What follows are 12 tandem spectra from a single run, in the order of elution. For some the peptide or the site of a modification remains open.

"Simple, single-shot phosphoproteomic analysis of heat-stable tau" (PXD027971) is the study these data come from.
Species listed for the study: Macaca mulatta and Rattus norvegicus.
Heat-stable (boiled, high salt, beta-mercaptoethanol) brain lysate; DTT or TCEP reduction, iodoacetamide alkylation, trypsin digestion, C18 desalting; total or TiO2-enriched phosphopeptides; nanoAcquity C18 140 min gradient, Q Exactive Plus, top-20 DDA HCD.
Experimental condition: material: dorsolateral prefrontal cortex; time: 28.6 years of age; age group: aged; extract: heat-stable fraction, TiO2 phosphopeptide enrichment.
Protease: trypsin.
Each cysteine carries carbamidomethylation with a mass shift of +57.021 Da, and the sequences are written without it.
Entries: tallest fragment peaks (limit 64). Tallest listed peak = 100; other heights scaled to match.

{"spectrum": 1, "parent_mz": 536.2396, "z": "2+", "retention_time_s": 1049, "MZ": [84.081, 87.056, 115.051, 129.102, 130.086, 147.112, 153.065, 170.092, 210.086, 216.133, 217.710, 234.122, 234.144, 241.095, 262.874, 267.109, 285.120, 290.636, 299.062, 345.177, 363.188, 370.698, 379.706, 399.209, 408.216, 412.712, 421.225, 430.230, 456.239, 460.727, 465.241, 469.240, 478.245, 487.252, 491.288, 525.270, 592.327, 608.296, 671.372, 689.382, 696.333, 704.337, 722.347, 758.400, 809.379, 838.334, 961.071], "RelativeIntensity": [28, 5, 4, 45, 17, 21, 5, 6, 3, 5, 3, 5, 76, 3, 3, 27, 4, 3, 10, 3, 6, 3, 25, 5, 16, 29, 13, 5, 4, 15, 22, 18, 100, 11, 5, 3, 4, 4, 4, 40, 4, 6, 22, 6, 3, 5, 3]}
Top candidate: GGTS(ph)PTKESK 0.99
Observed mass: 1070.465 Da
Residues whose order the peaks leave open: T3-S4
Interpreted peaks: 147.112 y1, 234.144 y2, 363.188 y3, 491.288 y4, 592.327 y5, 689.382 y6, 115.051 b2, 838.334 b8, 129.102 y1-H2O, 130.086 y1-NH3, 216.133 y2-H2O, 345.177 y3-H2O, 671.372 y6-H2O, 758.400 y7-H3PO4, 379.706 y7-H3PO4(2+), 430.230 y8-H3PO4(2+), 285.120 b4-H3PO4, 87.056 a2, 487.252 p-H3PO4(2+), 84.081 immonium K-NH3

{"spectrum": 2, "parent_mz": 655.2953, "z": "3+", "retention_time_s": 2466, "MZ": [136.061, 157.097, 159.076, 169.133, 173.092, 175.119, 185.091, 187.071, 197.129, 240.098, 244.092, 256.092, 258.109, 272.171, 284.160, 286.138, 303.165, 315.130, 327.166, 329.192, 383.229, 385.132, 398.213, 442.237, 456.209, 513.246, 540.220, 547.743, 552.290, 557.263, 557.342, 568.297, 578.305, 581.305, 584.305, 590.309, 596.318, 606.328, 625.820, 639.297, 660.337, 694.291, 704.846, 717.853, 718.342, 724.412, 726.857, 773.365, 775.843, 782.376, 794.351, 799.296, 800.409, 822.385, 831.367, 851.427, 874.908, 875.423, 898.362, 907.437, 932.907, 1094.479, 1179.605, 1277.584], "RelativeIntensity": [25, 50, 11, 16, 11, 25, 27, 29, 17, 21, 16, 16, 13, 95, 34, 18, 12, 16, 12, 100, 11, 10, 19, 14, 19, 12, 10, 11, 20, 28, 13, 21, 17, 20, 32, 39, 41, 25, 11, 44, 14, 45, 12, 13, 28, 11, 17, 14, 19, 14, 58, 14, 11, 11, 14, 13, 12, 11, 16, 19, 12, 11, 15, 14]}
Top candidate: VGEQDSAPTQEKPTS(ph)PGR 0.98
Observed mass: 1962.864 Da
Residues whose order the peaks leave open: D5-A7, P8-E11, P13-S15, P16-G17
Interpreted peaks: 175.119 y1, 329.192 y3, 694.291 y6, 822.385 y7, 1277.584 y11, 639.297 y11(2+), 775.843 y14(2+), 932.907 y17(2+), 157.097 b2, 286.138 b3, 398.213 y4-H3PO4, 596.318 y6-H3PO4, 724.412 y7-H3PO4, 1179.605 y11-H3PO4, 590.309 y11-H3PO4(2+), 726.857 y14-H3PO4(2+), 831.367 y15-NH3(2+), 315.130 int. GEQ, 327.166 int. PTQ, 456.209 int. PTQE, 584.305 int. PTQEK

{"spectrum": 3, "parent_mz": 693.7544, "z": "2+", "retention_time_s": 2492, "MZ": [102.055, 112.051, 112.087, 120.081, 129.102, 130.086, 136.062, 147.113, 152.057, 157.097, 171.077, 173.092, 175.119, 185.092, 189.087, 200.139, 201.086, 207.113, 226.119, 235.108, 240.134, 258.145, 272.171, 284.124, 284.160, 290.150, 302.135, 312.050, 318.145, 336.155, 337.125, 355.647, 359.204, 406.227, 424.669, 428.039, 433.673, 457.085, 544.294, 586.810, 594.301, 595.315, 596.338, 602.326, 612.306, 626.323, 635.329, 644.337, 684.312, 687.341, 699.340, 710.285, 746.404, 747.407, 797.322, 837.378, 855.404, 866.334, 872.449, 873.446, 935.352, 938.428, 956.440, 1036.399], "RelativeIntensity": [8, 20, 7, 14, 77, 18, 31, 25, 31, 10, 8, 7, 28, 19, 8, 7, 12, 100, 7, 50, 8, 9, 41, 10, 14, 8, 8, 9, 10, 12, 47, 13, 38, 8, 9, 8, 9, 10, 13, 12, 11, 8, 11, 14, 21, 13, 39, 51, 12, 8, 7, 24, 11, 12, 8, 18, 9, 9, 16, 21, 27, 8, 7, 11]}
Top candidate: SFTSS(ph)SPSS(ph)PSR 0.80; or SFTSS(ph)SPS(ph)SPSR 0.10; or SFTS(ph)SSPSS(ph)PSR 0.10
Observed mass: 1385.494 Da
Interpreted peaks for the first candidate: 175.119 y1, 359.204 y3, 710.285 y6, 355.647 y6(2+), 797.322 y7, 235.108 b2, 336.155 b3, 612.306 y6-H3PO4, 699.340 y7-H3PO4, 866.334 y8-H3PO4, 433.673 y8-H3PO4(2+), 318.145 b3-H2O, 207.113 a2, 112.087 immonium R-NH3, 120.081 immonium F

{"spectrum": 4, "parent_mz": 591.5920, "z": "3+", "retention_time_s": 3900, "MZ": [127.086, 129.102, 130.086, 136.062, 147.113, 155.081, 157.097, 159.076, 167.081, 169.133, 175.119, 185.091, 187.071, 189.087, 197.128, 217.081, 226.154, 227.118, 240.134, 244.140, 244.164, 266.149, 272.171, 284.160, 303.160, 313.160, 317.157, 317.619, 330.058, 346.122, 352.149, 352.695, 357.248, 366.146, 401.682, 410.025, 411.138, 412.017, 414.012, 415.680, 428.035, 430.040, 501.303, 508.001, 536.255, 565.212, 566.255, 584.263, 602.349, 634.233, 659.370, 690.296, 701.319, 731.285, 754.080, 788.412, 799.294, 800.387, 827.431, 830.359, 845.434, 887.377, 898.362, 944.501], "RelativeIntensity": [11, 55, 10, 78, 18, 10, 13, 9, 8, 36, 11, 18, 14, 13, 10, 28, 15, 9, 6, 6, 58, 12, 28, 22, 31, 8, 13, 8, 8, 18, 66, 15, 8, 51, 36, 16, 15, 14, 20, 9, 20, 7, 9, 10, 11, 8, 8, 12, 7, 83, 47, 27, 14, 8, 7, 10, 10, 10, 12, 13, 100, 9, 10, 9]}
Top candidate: SRS(ph)PGS(ph)PVGEGTGSLPK 0.95
Observed mass: 1771.754 Da
Residues whose order the peaks leave open: S1-R2, P4-G5, S6-P7, G13-S14
Interpreted peaks: 147.113 y1, 244.164 y2, 357.248 y3, 501.303 y5, 602.349 y6, 659.370 y7, 788.412 y8, 845.434 y9, 944.501 y10, 244.140 b2, 411.138 b3, 565.212 b5, 129.102 y1-H2O, 130.086 y1-NH3, 226.154 y2-H2O, 827.431 y9-H2O, 313.160 b3-H3PO4, 634.233 b6-H3PO4, 317.619 b6-H3PO4(2+), 731.285 b7-H3PO4, 366.146 b7-H3PO4(2+), 830.359 b8-H3PO4, 415.680 b8-H3PO4(2+), 887.377 b9-H3PO4

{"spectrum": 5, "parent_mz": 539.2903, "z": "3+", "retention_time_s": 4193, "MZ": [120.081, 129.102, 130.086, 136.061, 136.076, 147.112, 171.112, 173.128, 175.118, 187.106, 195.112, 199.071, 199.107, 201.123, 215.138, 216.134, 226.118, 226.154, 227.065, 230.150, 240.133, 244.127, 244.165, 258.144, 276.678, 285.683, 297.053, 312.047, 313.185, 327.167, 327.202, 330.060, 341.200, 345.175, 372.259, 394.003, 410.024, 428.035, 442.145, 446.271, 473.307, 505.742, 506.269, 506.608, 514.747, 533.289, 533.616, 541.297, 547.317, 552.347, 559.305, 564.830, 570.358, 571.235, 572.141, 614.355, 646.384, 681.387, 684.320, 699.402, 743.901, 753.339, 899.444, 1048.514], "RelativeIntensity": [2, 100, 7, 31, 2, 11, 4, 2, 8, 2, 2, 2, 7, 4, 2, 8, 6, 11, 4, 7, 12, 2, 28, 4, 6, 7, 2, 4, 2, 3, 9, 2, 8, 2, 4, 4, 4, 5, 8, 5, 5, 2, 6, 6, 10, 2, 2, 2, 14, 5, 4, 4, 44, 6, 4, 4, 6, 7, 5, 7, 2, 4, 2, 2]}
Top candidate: EDDKTLSKEPTKPK 0.99
Observed mass: 1614.849 Da
Residues whose order the peaks leave open: D2-K4, T5-K8
Interpreted peaks: 147.112 y1, 244.165 y2, 372.259 y3, 473.307 y4, 570.358 y5, 285.683 y5(2+), 699.402 y6, 564.830 y10(2+), 743.901 y13(2+), 129.102 y1-H2O, 130.086 y1-NH3, 226.154 y2-H2O, 552.347 y5-H2O, 276.678 y5-H2O(2+), 681.387 y6-H2O, 341.200 y6-H2O(2+), 227.065 b2-H2O, 571.235 b5-H2O, 684.320 b6-H2O, 899.444 b8-H2O, 514.747 b9-H2O(2+), 533.289 p-H2O(3+), 533.616 p-NH3(3+), 327.167 int. DKT-H2O, 327.202 int. PTK, 345.175 int. DKT

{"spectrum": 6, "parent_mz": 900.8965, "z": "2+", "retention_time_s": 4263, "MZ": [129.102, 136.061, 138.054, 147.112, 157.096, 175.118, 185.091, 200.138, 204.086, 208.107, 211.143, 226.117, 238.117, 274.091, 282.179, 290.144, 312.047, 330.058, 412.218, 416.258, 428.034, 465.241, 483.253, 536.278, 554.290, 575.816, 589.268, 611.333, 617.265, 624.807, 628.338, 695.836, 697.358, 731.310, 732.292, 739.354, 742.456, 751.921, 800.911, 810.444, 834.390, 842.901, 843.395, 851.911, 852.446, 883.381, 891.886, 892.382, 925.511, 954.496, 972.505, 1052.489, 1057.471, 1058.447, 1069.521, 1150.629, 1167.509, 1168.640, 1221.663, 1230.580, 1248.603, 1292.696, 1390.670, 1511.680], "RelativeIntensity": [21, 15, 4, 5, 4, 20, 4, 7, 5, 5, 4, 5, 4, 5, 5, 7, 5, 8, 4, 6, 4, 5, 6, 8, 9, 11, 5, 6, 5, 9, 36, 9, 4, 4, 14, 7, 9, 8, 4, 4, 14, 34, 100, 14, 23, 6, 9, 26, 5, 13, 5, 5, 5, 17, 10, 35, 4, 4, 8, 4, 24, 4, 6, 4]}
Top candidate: QPSPSHDGSLS(ph)PLQDR 0.99
Observed mass: 1799.778 Da
Residues whose order the peaks leave open: Q1-P2, S3-H6, D7-S11, P12-Q14
Interpreted peaks: 175.118 y1, 290.144 y2, 628.338 y5, 1167.509 y10, 226.117 b2, 697.358 y6-H3PO4, 810.444 y7-H3PO4, 954.496 y9-H3PO4, 1069.521 y10-H3PO4, 1390.670 y13-H3PO4, 695.836 y13-H3PO4(2+), 739.354 y14-H3PO4(2+), 208.107 b2-H2O, 617.265 b6-NH3, 731.310 b7-H2O, 732.292 b7-NH3, 851.911 p-H3PO4(2+), 891.886 p-H2O(2+), 892.382 p-NH3(2+)

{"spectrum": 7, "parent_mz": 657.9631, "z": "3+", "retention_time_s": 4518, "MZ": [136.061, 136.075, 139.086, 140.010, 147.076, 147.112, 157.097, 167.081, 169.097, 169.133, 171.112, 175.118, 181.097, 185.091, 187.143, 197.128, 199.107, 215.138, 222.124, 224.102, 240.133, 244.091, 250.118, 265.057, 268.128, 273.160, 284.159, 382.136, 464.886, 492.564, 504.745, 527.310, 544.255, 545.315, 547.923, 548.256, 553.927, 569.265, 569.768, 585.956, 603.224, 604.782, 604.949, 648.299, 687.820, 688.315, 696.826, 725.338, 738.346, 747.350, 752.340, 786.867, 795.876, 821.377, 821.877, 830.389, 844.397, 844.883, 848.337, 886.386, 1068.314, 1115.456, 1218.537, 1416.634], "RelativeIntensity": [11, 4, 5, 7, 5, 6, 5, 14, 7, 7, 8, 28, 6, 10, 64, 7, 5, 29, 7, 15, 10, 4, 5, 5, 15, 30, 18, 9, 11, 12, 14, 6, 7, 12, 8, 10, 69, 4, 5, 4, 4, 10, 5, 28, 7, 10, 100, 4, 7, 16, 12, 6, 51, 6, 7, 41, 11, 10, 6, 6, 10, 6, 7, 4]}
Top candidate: TLS(ph)PTPSAEGYQDVRDR 0.99
Observed mass: 1970.867 Da
Residues whose order the peaks leave open: T1-L2, G10-D13, V14-D16
Interpreted peaks: 175.118 y1, 545.315 y4, 273.160 y4(2+), 504.745 y8(2+), 569.265 y9(2+), 604.782 y10(2+), 648.299 y11(2+), 696.826 y12(2+), 747.350 y13(2+), 795.876 y14(2+), 215.138 b2, 382.136 b3, 687.820 y12-H2O(2+), 688.315 y12-NH3(2+), 738.346 y13-H2O(2+), 786.867 y14-H2O(2+), 830.389 y15-H3PO4(2+), 197.128 b2-H2O, 284.159 b3-H3PO4, 187.143 a2, 157.097 int. PS-CO, 167.081 int. PS-H2O, 171.112 int. PT-CO, 181.097 int. PT-H2O, 185.091 int. PS, 199.107 int. PT, 244.091 int. QD, 265.057 int. S(ph)P, 136.075 immonium Y, 569.768 y9(2+) iso1

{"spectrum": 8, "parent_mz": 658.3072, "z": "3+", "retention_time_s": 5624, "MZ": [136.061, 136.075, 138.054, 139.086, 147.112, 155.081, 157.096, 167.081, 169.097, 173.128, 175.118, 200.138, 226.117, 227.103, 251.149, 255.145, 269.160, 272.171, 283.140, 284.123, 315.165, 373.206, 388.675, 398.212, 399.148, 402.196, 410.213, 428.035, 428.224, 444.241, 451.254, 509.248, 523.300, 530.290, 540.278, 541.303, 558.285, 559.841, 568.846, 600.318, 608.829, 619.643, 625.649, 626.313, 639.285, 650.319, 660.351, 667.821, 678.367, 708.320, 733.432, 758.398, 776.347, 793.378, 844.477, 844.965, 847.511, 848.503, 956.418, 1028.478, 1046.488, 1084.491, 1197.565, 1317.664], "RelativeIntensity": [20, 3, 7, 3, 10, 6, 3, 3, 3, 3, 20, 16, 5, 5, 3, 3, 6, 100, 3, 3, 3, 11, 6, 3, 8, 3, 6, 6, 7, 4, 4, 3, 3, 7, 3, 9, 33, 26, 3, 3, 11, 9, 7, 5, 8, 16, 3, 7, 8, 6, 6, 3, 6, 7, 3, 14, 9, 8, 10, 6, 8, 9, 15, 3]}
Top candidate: KGESGVPGEDAGLHLSS(ph)PR 0.95
Observed mass: 1971.900 Da
Residues whose order the peaks leave open: K1-E3, G5-V6, P7-D10, A11-G12, L15-S17
Interpreted peaks: 175.118 y1, 272.171 y2, 639.285 y5, 776.347 y6, 388.675 y6(2+), 509.248 y9(2+), 708.320 y13(2+), 315.165 b3, 402.196 b4, 558.285 b6, 956.418 b10, 1084.491 b12, 1197.565 b13, 667.821 b14(2+), 255.145 y2-NH3, 428.224 y4-H3PO4, 541.303 y5-H3PO4, 678.367 y6-H3PO4, 1317.664 y13-H3PO4, 169.097 b2-NH3, 540.278 b6-H2O, 530.290 a6, 625.649 p-H3PO4(3+), 155.081 int. PG, 157.096 int. GV, 251.149 int. LH, 284.123 int. PGE, 399.148 int. PGED

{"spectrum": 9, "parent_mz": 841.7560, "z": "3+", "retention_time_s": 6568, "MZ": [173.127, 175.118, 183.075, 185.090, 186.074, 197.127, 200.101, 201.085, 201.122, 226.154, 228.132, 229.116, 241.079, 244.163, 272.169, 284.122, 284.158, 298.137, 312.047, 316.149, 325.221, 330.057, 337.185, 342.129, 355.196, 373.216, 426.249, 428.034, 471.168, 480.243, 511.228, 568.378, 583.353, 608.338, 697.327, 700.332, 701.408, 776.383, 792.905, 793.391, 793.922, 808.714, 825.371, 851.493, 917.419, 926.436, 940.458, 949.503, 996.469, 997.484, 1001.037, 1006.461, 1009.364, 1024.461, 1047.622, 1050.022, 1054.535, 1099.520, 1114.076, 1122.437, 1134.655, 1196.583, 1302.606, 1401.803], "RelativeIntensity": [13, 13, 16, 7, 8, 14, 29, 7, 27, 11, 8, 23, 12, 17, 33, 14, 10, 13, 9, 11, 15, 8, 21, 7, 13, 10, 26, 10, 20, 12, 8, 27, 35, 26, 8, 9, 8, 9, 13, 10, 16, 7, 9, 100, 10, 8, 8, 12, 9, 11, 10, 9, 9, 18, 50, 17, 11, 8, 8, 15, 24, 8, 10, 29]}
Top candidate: AQAGGGS(ph)PTSDLPGLSPVPGEPVKPK 0.75; or AQAGGGSPTS(ph)DLPGLSPVPGEPVKPK 0.10; or AQAGGGSPT(ph)SDLPGLSPVPGEPVKPK 0.05
Observed mass: 2522.246 Da
Interpreted peaks for the first candidate: 244.163 y2, 568.378 y5, 851.493 y8, 426.249 y8(2+), 1047.622 y10, 1134.655 y11, 1401.803 y14, 701.408 y14(2+), 200.101 b2, 1009.364 b11, 1122.437 b12, 226.154 y2-H2O, 949.503 y19-NH3(2+), 183.075 b2-NH3, 511.228 b7-H3PO4, 1024.461 b12-H3PO4, 284.122 int. PGE, 284.158 int. SPV, 298.137 int. SDL-H2O, 316.149 int. SDL, 325.221 int. PVK, 355.196 int. PGLS, 480.243 int. PVPGE, 608.338 int. PGEPVK

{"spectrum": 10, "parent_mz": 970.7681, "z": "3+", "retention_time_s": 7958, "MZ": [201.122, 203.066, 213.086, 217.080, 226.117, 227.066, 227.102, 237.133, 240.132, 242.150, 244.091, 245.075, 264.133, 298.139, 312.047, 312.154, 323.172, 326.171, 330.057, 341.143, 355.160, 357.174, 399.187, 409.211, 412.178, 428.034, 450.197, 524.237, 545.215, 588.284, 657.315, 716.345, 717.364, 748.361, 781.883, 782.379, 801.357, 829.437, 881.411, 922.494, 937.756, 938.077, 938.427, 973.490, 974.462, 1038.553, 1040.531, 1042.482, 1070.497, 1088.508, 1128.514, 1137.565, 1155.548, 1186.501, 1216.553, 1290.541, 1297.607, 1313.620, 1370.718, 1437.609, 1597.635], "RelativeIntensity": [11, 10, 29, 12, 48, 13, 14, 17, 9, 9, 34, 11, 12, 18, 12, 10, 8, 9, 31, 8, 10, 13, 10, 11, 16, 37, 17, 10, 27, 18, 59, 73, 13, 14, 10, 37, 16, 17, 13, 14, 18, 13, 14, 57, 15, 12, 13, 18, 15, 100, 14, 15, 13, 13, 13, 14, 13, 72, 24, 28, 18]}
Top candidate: DSS(ph)PPGPRPTAFFCPQDGSLGAGGPAMR 0.80; or DSSPPGPRPT(ph)AFFCPQDGSLGAGGPAMR 0.05
Observed mass: 2909.282 Da
Interpreted peaks for the first candidate: 588.284 y6, 716.345 y8, 829.437 y9, 973.490 y11, 1088.508 y12, 1216.553 y13, 1313.620 y14, 657.315 y14(2+), 203.066 b2, 1290.541 b12, 1437.609 b13, 1597.635 b14, 1070.497 y12-H2O, 974.462 b10-H3PO4, 201.122 int. SL, 226.117 int. PQ, 242.150 int. LGA, 244.091 int. QD, 341.143 int. PQD

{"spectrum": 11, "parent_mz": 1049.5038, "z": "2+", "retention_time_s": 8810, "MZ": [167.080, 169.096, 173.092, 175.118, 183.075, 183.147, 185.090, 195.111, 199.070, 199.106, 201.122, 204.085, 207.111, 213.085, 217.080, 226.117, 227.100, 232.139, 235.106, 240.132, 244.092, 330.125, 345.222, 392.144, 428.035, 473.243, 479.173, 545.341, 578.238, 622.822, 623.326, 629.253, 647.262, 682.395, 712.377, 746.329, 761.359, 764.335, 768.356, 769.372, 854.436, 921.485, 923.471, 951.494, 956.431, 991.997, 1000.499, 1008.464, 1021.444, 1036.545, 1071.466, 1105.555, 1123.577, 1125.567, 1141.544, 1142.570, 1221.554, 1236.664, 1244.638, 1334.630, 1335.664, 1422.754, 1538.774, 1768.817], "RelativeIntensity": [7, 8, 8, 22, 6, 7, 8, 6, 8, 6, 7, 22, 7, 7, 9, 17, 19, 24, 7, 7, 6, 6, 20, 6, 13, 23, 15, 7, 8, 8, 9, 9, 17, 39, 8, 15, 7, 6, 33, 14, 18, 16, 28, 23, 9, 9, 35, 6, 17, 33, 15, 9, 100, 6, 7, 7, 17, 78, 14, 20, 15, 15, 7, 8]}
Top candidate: VSFEDSVISLS(ph)GDHSIIGR 0.90
Observed mass: 2096.993 Da
Residues whose order the peaks leave open: V1-S2, F3-D5, S6-V7, S9-L10, G12-D13, S15-I16
Interpreted peaks: 175.118 y1, 232.139 y2, 345.222 y3, 545.341 y5, 682.395 y6, 854.436 y8, 1021.444 y9, 1221.554 y11, 1334.630 y12, 956.431 y17(2+), 578.238 b5, 764.335 b7, 923.471 y9-H3PO4, 1036.545 y10-H3PO4, 1123.577 y11-H3PO4, 1236.664 y12-H3PO4, 1422.754 y14-H3PO4, 169.096 b2-H2O, 647.262 b6-H2O, 746.329 b7-H2O, 1000.499 p-H3PO4(2+), 201.122 int. IS, 207.111 int. SF-CO, 235.106 int. SF, 392.144 int. FED, 479.173 int. SFED

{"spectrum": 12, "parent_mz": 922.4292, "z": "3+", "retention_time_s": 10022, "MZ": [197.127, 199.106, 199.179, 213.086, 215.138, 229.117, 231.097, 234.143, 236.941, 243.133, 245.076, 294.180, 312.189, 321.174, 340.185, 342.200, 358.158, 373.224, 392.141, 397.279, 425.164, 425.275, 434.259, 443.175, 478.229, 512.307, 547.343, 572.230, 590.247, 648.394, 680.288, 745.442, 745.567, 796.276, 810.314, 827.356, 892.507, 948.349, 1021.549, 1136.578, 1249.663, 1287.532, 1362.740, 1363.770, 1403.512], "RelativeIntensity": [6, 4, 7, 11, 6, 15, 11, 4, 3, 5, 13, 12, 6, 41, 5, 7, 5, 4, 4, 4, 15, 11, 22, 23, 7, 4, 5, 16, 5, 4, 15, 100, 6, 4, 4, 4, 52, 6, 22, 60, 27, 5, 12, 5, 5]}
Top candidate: ETETFSDSS(ph)PIEIIDEFPTLISSK 0.75; or ETETFSDS(ph)SPIEIIDEFPTLISSK 0.20
Observed mass: 2764.266 Da
Interpreted peaks for the first candidate: 234.143 y2, 321.174 y3, 434.259 y4, 547.343 y5, 648.394 y6, 745.442 y7, 373.224 y7(2+), 892.507 y8, 1021.549 y9, 1136.578 y10, 1249.663 y11, 1362.740 y12, 231.097 b2, 810.314 b7, 1403.512 b12, 213.086 b2-H2O, 443.175 b4-H2O, 590.247 b5-H2O, 197.127 int. TL-H2O, 199.106 int. PT, 215.138 int. TL, 229.117 int. ID, 243.133 int. IE, 245.076 int. DE, 294.180 int. PTL-H2O, 312.189 int. PTL, 340.185 int. PIE, 342.200 int. IID, 358.158 int. IDE, 392.141 int. DEF, 425.275 int. PTLI, 512.307 int. PTLIS